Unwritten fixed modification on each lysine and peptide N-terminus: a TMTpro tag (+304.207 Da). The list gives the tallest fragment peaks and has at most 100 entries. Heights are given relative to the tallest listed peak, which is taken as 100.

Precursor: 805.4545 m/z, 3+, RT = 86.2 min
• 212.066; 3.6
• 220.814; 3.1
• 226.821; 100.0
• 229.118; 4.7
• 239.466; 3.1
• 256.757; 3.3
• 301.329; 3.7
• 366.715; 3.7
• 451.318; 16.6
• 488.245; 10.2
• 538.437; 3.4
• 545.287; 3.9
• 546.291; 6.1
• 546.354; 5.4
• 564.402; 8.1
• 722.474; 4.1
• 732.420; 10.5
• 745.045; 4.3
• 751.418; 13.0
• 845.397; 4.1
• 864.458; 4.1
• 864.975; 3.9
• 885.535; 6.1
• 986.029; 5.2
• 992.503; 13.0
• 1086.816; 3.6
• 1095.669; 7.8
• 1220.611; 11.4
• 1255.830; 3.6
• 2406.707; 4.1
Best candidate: LQGEMEVEVPIYSAIK - almost certain, 99%
PTMs: only the fixed ones; Monoisotopic mass: 2413.3424 Da; Bonds covered: 9 of 15; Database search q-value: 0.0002; Protein match: tRNA pseudouridine synthase B (truB, Q6MMS4); Position in protein: 112-127
Annotation: y1 at 451.318; b2 at 546.354; y2 at 564.402; y4 at 722.474; b4 at 732.420; y5 at 885.535; b6 at 992.503; y7 at 1095.669; b8 at 1220.611

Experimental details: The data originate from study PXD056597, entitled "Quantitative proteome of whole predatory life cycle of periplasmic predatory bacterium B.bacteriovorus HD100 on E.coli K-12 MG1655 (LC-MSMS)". The sample derives from Bdellovibrio bacteriovorus HD100. The protein sample was treated with trypsin for digestion. The mass spectrometer was Orbitrap Fusion Lumos.